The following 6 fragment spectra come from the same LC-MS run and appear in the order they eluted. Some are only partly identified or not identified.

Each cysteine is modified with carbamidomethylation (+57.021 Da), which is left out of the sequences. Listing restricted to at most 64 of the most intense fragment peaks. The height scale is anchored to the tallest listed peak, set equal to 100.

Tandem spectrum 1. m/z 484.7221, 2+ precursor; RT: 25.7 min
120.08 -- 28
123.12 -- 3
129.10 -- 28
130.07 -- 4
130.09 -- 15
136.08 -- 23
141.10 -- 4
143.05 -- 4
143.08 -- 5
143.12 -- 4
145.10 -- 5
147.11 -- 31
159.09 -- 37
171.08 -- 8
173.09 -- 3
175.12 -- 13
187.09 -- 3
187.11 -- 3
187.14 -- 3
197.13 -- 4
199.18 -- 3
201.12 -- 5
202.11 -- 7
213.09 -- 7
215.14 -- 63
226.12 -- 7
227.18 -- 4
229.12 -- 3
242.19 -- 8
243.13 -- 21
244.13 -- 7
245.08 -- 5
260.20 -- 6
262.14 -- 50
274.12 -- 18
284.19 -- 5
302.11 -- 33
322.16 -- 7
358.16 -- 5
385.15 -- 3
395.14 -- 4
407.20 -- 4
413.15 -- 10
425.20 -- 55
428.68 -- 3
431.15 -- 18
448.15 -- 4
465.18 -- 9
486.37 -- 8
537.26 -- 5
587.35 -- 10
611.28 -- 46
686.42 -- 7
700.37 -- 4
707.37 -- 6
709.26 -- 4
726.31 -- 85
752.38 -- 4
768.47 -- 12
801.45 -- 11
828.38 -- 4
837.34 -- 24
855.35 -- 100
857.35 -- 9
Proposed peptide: IQ[Deamidated]DWYDK 99%
Formula: C45H61N9O15
Calculated monoisotopic mass: 967.4287 Da
Order taken from the database: none
Matched peaks:
120.08 -- 28 [unassigned]
123.12 -- 3 [unassigned]
129.10 -- 28 [y1-H2O]
130.07 -- 4 [unassigned]
130.09 -- 15 [y1-NH3]
136.08 -- 23 [immonium Y]
141.10 -- 4 [unassigned]
143.05 -- 4 [unassigned]
143.08 -- 5 [unassigned]
143.12 -- 4 [unassigned]
145.10 -- 5 [unassigned]
147.11 -- 31 [y1]
159.09 -- 37 [immonium W]
171.08 -- 8 [unassigned]
173.09 -- 3 [unassigned]
175.12 -- 13 [unassigned]
187.09 -- 3 [unassigned]
187.11 -- 3 [unassigned]
187.14 -- 3 [unassigned]
197.13 -- 4 [unassigned]
199.18 -- 3 [unassigned]
201.12 -- 5 [unassigned]
202.11 -- 7 [unassigned]
213.09 -- 7 [unassigned]
215.14 -- 63 [a2]
226.12 -- 7 [unassigned]
227.18 -- 4 [unassigned]
229.12 -- 3 [unassigned]
242.19 -- 8 [unassigned]
243.13 -- 21 [b2]
244.13 -- 7 [y2-H2O]
245.08 -- 5 [int(Q[Deamidated]D)]
260.20 -- 6 [unassigned]
262.14 -- 50 [y2]
274.12 -- 18 [int(DW-CO)]
284.19 -- 5 [unassigned]
302.11 -- 33 [int(DW)]
322.16 -- 7 [unassigned]
358.16 -- 5 [b3]
385.15 -- 3 [unassigned]
395.14 -- 4 [unassigned]
407.20 -- 4 [y3-H2O]
413.15 -- 10 [unassigned]
425.20 -- 55 [y3]
428.68 -- 3 [unassigned]
431.15 -- 18 [int(Q[Deamidated]DW)]
448.15 -- 4 [unassigned]
465.18 -- 9 [int(DWY)]
486.37 -- 8 [unassigned]
537.26 -- 5 [unassigned]
587.35 -- 10 [unassigned]
611.28 -- 46 [y4]
686.42 -- 7 [unassigned]
700.37 -- 4 [unassigned]
707.37 -- 6 [unassigned]
709.26 -- 4 [unassigned]
726.31 -- 85 [y5]
752.38 -- 4 [unassigned]
768.47 -- 12 [unassigned]
801.45 -- 11 [unassigned]
828.38 -- 4 [unassigned]
837.34 -- 24 [y6-H2O]
855.35 -- 100 [y6]
857.35 -- 9 [unassigned]

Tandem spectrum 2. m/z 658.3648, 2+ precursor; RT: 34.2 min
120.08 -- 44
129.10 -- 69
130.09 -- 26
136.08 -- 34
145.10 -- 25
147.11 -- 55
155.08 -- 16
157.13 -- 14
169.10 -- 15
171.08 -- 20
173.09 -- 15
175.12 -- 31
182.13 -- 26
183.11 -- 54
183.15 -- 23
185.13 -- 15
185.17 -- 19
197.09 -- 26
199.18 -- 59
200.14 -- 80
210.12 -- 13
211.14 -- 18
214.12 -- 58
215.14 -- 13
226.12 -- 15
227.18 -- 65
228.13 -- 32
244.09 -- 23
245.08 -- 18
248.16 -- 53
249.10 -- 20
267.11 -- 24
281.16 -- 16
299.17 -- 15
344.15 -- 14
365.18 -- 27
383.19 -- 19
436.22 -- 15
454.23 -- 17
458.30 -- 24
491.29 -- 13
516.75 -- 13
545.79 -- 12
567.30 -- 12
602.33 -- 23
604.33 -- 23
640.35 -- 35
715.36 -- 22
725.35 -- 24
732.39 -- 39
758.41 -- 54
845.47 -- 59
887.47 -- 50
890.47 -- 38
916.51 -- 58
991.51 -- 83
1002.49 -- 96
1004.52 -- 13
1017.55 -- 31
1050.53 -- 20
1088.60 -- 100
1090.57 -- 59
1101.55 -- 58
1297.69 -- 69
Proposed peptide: QVATALQNLQ[Deamidated]TK 55% / QVATALQN[Deamidated]LQTK 40%
Same sequence; the site is what is uncertain.
Matched peaks (best match):
120.08 -- 44 [unassigned]
129.10 -- 69 [y1-H2O]
130.09 -- 26 [y1-NH3]
136.08 -- 34 [unassigned]
145.10 -- 25 [unassigned]
147.11 -- 55 [y1]
155.08 -- 16 [unassigned]
157.13 -- 14 [unassigned]
169.10 -- 15 [unassigned]
171.08 -- 20 [unassigned]
173.09 -- 15 [unassigned]
175.12 -- 31 [unassigned]
182.13 -- 26 [unassigned]
183.11 -- 54 [unassigned]
183.15 -- 23 [unassigned]
185.13 -- 15 [unassigned]
185.17 -- 19 [unassigned]
197.09 -- 26 [unassigned]
199.18 -- 59 [unassigned]
200.14 -- 80 [a2]
210.12 -- 13 [b2-H2O]
211.14 -- 18 [unassigned]
214.12 -- 58 [unassigned]
215.14 -- 13 [unassigned]
226.12 -- 15 [unassigned]
227.18 -- 65 [unassigned]
228.13 -- 32 [b2]
244.09 -- 23 [unassigned]
245.08 -- 18 [unassigned]
248.16 -- 53 [y2]
249.10 -- 20 [unassigned]
267.11 -- 24 [unassigned]
281.16 -- 16 [b3-H2O]
299.17 -- 15 [b3]
344.15 -- 14 [unassigned]
365.18 -- 27 [unassigned]
383.19 -- 19 [b4-NH3]
436.22 -- 15 [unassigned]
454.23 -- 17 [b5-NH3]
458.30 -- 24 [unassigned]
491.29 -- 13 [unassigned]
516.75 -- 13 [unassigned]
545.79 -- 12 [unassigned]
567.30 -- 12 [unassigned]
602.33 -- 23 [unassigned]
604.33 -- 23 [y5]
640.35 -- 35 [unassigned]
715.36 -- 22 [y6-NH3]
725.35 -- 24 [unassigned]
732.39 -- 39 [y6]
758.41 -- 54 [unassigned]
845.47 -- 59 [y7]
887.47 -- 50 [unassigned]
890.47 -- 38 [unassigned]
916.51 -- 58 [y8]
991.51 -- 83 [unassigned]
1002.49 -- 96 [unassigned]
1004.52 -- 13 [unassigned]
1017.55 -- 31 [y9]
1050.53 -- 20 [unassigned]
1088.60 -- 100 [y10]
1090.57 -- 59 [unassigned]
1101.55 -- 58 [unassigned]
1297.69 -- 69 [unassigned]

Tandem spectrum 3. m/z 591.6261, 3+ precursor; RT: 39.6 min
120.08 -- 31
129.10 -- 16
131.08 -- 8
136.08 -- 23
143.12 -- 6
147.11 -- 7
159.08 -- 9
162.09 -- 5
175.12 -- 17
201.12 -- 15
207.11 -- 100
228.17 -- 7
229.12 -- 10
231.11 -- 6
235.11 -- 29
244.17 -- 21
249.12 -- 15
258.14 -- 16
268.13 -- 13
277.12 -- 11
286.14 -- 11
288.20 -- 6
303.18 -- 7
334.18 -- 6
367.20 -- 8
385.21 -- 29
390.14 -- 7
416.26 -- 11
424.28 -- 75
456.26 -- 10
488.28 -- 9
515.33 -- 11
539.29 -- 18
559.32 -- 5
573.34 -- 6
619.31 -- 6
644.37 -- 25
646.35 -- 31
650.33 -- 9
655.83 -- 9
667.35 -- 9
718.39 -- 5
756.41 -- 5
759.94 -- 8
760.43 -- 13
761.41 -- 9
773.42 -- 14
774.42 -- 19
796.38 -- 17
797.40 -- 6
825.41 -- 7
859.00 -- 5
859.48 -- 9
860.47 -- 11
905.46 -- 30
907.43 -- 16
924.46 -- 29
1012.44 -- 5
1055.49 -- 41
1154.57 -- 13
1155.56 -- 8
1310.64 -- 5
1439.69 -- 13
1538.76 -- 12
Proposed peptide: SFVEK[Formyl]VMQEQGTHPK 90%
Formula: C77H121N21O25S
Calculated monoisotopic mass: 1771.8563 Da
Order taken from the database: S1-F2, G11-H13
Matched peaks:
120.08 -- 31 [immonium F]
129.10 -- 16 [y1-H2O]
131.08 -- 8 [int(GT-CO)]
136.08 -- 23 [unassigned]
143.12 -- 6 [unassigned]
147.11 -- 7 [y1]
159.08 -- 9 [int(GT)]
162.09 -- 5 [unassigned]
175.12 -- 17 [unassigned]
201.12 -- 15 [int(VE-CO)]
207.11 -- 100 [a2]
228.17 -- 7 [unassigned]
229.12 -- 10 [int(VE)]
231.11 -- 6 [int(VM)]
235.11 -- 29 [b2]
244.17 -- 21 [y2]
249.12 -- 15 [unassigned]
258.14 -- 16 [int(EK[Formyl]-CO)]
268.13 -- 13 [int(EK[Formyl]-H2O)]
277.12 -- 11 [unassigned]
286.14 -- 11 [int(EK[Formyl])]
288.20 -- 6 [unassigned]
303.18 -- 7 [unassigned]
334.18 -- 6 [b3]
367.20 -- 8 [int(VEK[Formyl]-H2O)]
385.21 -- 29 [int(VEK[Formyl])]
390.14 -- 7 [unassigned]
416.26 -- 11 [unassigned]
424.28 -- 75 [unassigned]
456.26 -- 10 [unassigned]
488.28 -- 9 [unassigned]
515.33 -- 11 [unassigned]
539.29 -- 18 [y5]
559.32 -- 5 [unassigned]
573.34 -- 6 [unassigned]
619.31 -- 6 [b5]
644.37 -- 25 [unassigned]
646.35 -- 31 [unassigned]
650.33 -- 9 [y6-NH3]
655.83 -- 9 [y11++]
667.35 -- 9 [y6]
718.39 -- 5 [b6]
756.41 -- 5 [unassigned]
759.94 -- 8 [unassigned]
760.43 -- 13 [unassigned]
761.41 -- 9 [unassigned]
773.42 -- 14 [unassigned]
774.42 -- 19 [unassigned]
796.38 -- 17 [y7]
797.40 -- 6 [unassigned]
825.41 -- 7 [unassigned]
859.00 -- 5 [unassigned]
859.48 -- 9 [unassigned]
860.47 -- 11 [unassigned]
905.46 -- 30 [unassigned]
907.43 -- 16 [y8-NH3]
924.46 -- 29 [y8]
1012.44 -- 5 [unassigned]
1055.49 -- 41 [y9]
1154.57 -- 13 [y10]
1155.56 -- 8 [unassigned]
1310.64 -- 5 [y11]
1439.69 -- 13 [y12]
1538.76 -- 12 [y13]

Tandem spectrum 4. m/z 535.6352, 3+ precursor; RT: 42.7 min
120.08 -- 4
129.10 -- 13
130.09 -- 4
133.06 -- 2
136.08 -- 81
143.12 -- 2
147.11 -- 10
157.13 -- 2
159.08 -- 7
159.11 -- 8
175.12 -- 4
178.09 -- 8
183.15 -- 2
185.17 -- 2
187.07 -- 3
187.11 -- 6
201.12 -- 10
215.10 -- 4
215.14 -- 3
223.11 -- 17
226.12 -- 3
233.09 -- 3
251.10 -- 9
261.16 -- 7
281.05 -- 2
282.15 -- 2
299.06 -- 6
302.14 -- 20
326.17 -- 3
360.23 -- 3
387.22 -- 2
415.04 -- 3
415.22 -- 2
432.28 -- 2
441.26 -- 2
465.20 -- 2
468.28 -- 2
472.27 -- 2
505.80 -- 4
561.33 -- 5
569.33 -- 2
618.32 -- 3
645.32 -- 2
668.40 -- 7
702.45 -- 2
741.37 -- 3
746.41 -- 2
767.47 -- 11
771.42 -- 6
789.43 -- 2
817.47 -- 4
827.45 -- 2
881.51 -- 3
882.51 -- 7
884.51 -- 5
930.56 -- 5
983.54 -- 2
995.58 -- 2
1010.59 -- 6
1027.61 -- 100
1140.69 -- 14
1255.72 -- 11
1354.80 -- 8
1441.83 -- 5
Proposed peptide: YSVDIPLDK[Methyl]TVVNK 85%
Formula: C73H121N17O23
Calculated monoisotopic mass: 1603.8821 Da
Order taken from the database: K9-V11
Matched peaks:
120.08 -- 4 [unassigned]
129.10 -- 13 [y1-H2O]
130.09 -- 4 [y1-NH3]
133.06 -- 2 [unassigned]
136.08 -- 81 [immonium Y]
143.12 -- 2 [unassigned]
147.11 -- 10 [y1]
157.13 -- 2 [unassigned]
159.08 -- 7 [unassigned]
159.11 -- 8 [int(SV-CO)]
175.12 -- 4 [unassigned]
178.09 -- 8 [unassigned]
183.15 -- 2 [unassigned]
185.17 -- 2 [unassigned]
187.07 -- 3 [unassigned]
187.11 -- 6 [int(SV)]
201.12 -- 10 [int(TV)]
215.10 -- 4 [int(VD)]
215.14 -- 3 [unassigned]
223.11 -- 17 [a2]
226.12 -- 3 [unassigned]
233.09 -- 3 [b2-H2O]
251.10 -- 9 [b2]
261.16 -- 7 [y2]
281.05 -- 2 [unassigned]
282.15 -- 2 [unassigned]
299.06 -- 6 [unassigned]
302.14 -- 20 [int(SVD)]
326.17 -- 3 [int(DIP)]
360.23 -- 3 [y3]
387.22 -- 2 [unassigned]
415.04 -- 3 [unassigned]
415.22 -- 2 [int(SVDI)]
432.28 -- 2 [unassigned]
441.26 -- 2 [unassigned]
465.20 -- 2 [b4]
468.28 -- 2 [int(PLDK[Methyl])]
472.27 -- 2 [unassigned]
505.80 -- 4 [y9-NH3++]
561.33 -- 5 [unassigned]
569.33 -- 2 [int(PLDK[Methyl]T)]
618.32 -- 3 [unassigned]
645.32 -- 2 [unassigned]
668.40 -- 7 [int(PLDK[Methyl]TV)]
702.45 -- 2 [y6]
741.37 -- 3 [unassigned]
746.41 -- 2 [unassigned]
767.47 -- 11 [unassigned]
771.42 -- 6 [unassigned]
789.43 -- 2 [unassigned]
817.47 -- 4 [y7]
827.45 -- 2 [unassigned]
881.51 -- 3 [unassigned]
882.51 -- 7 [unassigned]
884.51 -- 5 [unassigned]
930.56 -- 5 [y8]
983.54 -- 2 [unassigned]
995.58 -- 2 [unassigned]
1010.59 -- 6 [y9-NH3]
1027.61 -- 100 [y9]
1140.69 -- 14 [y10]
1255.72 -- 11 [y11]
1354.80 -- 8 [y12]
1441.83 -- 5 [y13]

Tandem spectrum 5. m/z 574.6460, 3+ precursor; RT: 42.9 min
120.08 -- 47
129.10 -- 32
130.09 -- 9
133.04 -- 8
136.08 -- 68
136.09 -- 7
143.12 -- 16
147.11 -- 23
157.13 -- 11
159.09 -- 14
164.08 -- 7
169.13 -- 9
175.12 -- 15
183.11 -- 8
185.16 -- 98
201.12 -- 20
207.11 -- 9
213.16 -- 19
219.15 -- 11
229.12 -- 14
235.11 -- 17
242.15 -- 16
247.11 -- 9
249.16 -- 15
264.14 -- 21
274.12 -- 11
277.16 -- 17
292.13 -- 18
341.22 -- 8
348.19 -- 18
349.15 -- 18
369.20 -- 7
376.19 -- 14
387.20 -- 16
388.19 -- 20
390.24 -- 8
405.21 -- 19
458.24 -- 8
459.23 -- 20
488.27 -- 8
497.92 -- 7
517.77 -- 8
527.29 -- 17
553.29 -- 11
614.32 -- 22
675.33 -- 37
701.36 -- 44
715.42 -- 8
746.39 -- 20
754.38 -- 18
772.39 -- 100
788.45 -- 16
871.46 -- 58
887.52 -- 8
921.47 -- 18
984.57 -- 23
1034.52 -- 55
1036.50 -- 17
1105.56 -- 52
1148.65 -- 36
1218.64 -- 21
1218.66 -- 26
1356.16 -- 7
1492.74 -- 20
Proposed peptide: VIQYLAYVASSHK[Formyl]SK 85%
Formula: C79H124N20O23
Calculated monoisotopic mass: 1720.9148 Da
Order taken from the database: V1-I2, K13-S14
Matched peaks:
120.08 -- 47 [unassigned]
129.10 -- 32 [y1-H2O]
130.09 -- 9 [y1-NH3]
133.04 -- 8 [unassigned]
136.08 -- 68 [immonium Y]
136.09 -- 7 [unassigned]
143.12 -- 16 [unassigned]
147.11 -- 23 [y1]
157.13 -- 11 [unassigned]
159.09 -- 14 [unassigned]
164.08 -- 7 [unassigned]
169.13 -- 9 [unassigned]
175.12 -- 15 [unassigned]
183.11 -- 8 [unassigned]
185.16 -- 98 [a2]
201.12 -- 20 [unassigned]
207.11 -- 9 [int(AY-CO)]
213.16 -- 19 [b2]
219.15 -- 11 [unassigned]
229.12 -- 14 [unassigned]
235.11 -- 17 [int(AY)]
242.15 -- 16 [int(IQ)]
247.11 -- 9 [unassigned]
249.16 -- 15 [int(YL-CO)]
264.14 -- 21 [int(QY-CO)]
274.12 -- 11 [unassigned]
277.16 -- 17 [int(YL)]
292.13 -- 18 [int(QY)]
341.22 -- 8 [b3]
348.19 -- 18 [int(YLA)]
349.15 -- 18 [unassigned]
369.20 -- 7 [unassigned]
376.19 -- 14 [unassigned]
387.20 -- 16 [unassigned]
388.19 -- 20 [unassigned]
390.24 -- 8 [y3]
405.21 -- 19 [int(IQY)]
458.24 -- 8 [unassigned]
459.23 -- 20 [unassigned]
488.27 -- 8 [unassigned]
497.92 -- 7 [unassigned]
517.77 -- 8 [y9++]
527.29 -- 17 [y4]
553.29 -- 11 [y10++]
614.32 -- 22 [y5]
675.33 -- 37 [unassigned]
701.36 -- 44 [y6]
715.42 -- 8 [unassigned]
746.39 -- 20 [y13-H2O++]
754.38 -- 18 [y7-H2O]
772.39 -- 100 [y7]
788.45 -- 16 [unassigned]
871.46 -- 58 [y8]
887.52 -- 8 [unassigned]
921.47 -- 18 [unassigned]
984.57 -- 23 [unassigned]
1034.52 -- 55 [y9]
1036.50 -- 17 [unassigned]
1105.56 -- 52 [y10]
1148.65 -- 36 [unassigned]
1218.64 -- 21 [y11]
1218.66 -- 26 [unassigned]
1356.16 -- 7 [unassigned]
1492.74 -- 20 [y13-NH3]

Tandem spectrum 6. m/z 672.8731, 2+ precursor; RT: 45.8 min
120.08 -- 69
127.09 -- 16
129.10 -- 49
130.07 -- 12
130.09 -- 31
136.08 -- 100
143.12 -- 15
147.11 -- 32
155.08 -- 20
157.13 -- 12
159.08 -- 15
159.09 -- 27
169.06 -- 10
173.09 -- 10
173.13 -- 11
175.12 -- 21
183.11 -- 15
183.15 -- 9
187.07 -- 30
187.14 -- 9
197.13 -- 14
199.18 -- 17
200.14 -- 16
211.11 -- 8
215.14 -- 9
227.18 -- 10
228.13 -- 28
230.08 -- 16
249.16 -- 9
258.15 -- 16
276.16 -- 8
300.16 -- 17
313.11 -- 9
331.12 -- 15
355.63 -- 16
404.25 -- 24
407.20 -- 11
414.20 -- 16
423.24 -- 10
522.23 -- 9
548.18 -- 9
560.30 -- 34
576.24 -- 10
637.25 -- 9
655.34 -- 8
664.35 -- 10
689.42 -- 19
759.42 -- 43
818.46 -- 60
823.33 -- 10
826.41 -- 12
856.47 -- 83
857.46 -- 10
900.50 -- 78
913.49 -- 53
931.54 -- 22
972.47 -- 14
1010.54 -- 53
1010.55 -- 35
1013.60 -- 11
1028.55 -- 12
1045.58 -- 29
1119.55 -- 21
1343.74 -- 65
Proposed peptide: DALNIETAIKT[Formyl]K 60% / DALNIETAIK[Formyl]TK 30%
Same sequence; the site is what is uncertain.
Matched peaks (best match):
120.08 -- 69 [unassigned]
127.09 -- 16 [unassigned]
129.10 -- 49 [y1-H2O]
130.07 -- 12 [unassigned]
130.09 -- 31 [y1-NH3]
136.08 -- 100 [unassigned]
143.12 -- 15 [unassigned]
147.11 -- 32 [y1]
155.08 -- 20 [unassigned]
157.13 -- 12 [unassigned]
159.08 -- 15 [a2]
159.09 -- 27 [unassigned]
169.06 -- 10 [b2-H2O]
173.09 -- 10 [unassigned]
173.13 -- 11 [unassigned]
175.12 -- 21 [unassigned]
183.11 -- 15 [unassigned]
183.15 -- 9 [unassigned]
187.07 -- 30 [b2]
187.14 -- 9 [unassigned]
197.13 -- 14 [unassigned]
199.18 -- 17 [unassigned]
200.14 -- 16 [unassigned]
211.11 -- 8 [unassigned]
215.14 -- 9 [unassigned]
227.18 -- 10 [unassigned]
228.13 -- 28 [unassigned]
230.08 -- 16 [unassigned]
249.16 -- 9 [unassigned]
258.15 -- 16 [y2-H2O]
276.16 -- 8 [y2]
300.16 -- 17 [b3]
313.11 -- 9 [unassigned]
331.12 -- 15 [unassigned]
355.63 -- 16 [unassigned]
404.25 -- 24 [y3]
407.20 -- 11 [unassigned]
414.20 -- 16 [b4]
423.24 -- 10 [unassigned]
522.23 -- 9 [unassigned]
548.18 -- 9 [unassigned]
560.30 -- 34 [unassigned]
576.24 -- 10 [unassigned]
637.25 -- 9 [unassigned]
655.34 -- 8 [unassigned]
664.35 -- 10 [p-NH3++]
689.42 -- 19 [y6]
759.42 -- 43 [unassigned]
818.46 -- 60 [y7]
823.33 -- 10 [unassigned]
826.41 -- 12 [unassigned]
856.47 -- 83 [unassigned]
857.46 -- 10 [unassigned]
900.50 -- 78 [unassigned]
913.49 -- 53 [unassigned]
931.54 -- 22 [y8]
972.47 -- 14 [unassigned]
1010.54 -- 53 [unassigned]
1010.55 -- 35 [unassigned]
1013.60 -- 11 [unassigned]
1028.55 -- 12 [y9-NH3]
1045.58 -- 29 [y9]
1119.55 -- 21 [unassigned]
1343.74 -- 65 [unassigned]

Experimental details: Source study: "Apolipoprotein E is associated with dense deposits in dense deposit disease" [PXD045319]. The biological material was derived from Homo sapiens. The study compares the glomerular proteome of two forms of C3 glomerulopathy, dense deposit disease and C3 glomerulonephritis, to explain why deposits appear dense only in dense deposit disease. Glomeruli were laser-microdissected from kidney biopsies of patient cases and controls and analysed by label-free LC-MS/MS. The sample: material: laser-microdissected glomeruli (FFPE kidney biopsy). For digestion, trypsin was used.